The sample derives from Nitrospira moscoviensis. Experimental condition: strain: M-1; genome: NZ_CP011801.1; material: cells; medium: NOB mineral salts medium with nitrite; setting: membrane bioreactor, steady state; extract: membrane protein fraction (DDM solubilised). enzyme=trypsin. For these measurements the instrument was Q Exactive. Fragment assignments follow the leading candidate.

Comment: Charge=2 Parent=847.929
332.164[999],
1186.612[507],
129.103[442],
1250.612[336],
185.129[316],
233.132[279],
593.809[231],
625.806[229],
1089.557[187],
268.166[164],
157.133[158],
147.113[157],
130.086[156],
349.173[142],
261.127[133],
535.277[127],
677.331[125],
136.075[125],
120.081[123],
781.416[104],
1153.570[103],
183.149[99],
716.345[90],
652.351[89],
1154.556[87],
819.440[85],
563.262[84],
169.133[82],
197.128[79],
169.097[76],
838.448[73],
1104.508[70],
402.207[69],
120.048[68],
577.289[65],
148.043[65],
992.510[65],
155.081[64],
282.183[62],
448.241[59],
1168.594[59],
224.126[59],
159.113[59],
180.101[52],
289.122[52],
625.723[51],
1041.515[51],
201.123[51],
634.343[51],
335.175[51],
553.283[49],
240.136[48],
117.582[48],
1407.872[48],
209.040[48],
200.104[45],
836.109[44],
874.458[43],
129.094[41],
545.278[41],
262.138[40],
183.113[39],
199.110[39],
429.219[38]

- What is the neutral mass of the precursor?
  From (m/z − 1.00728) × 2 we get 1693.843 Da.

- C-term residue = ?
  K, that is, lysine.

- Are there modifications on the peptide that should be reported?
  Yes. Modification(s): oxidation on M3 and oxidation on M8.

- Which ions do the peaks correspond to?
  120.081 is imm. F | 129.103 is y1-18 | 130.086 is y1-17 | 147.113 is y1 | 155.081 is int(PG) | 157.133 is a2 | 185.129 is b2 | 233.132 is int(LM(ox)-28) | 261.127 is int(LM(ox)) | 262.138 is y2 | 268.166 is b3-64 | 332.164 is b3 | 349.173 is y3 | 448.241 is y4 | 535.277 is y5 | 577.289 is y11^2 | 593.809 is y12-64^2 | 625.806 is y12^2 | 634.343 is y6 | 781.416 is y7 | 992.510 is y10-64 | 1089.557 is y11-64 | 1153.570 is y11 | 1186.612 is y12-64 | 1250.612 is y12

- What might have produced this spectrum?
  {"ALM(ox)LPPGM(ox)AFVSVSDK": 0.99}

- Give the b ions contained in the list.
  b2 and b3.

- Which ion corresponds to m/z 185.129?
  The signal at m/z 185.129 corresponds to b2, namely the first 2 residues (AL), charge 1+.

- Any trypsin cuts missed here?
  No, none.

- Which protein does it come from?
  Serine-glyoxylate transaminase (sgaA, A0A0K2GGS4), residues 192 to 207.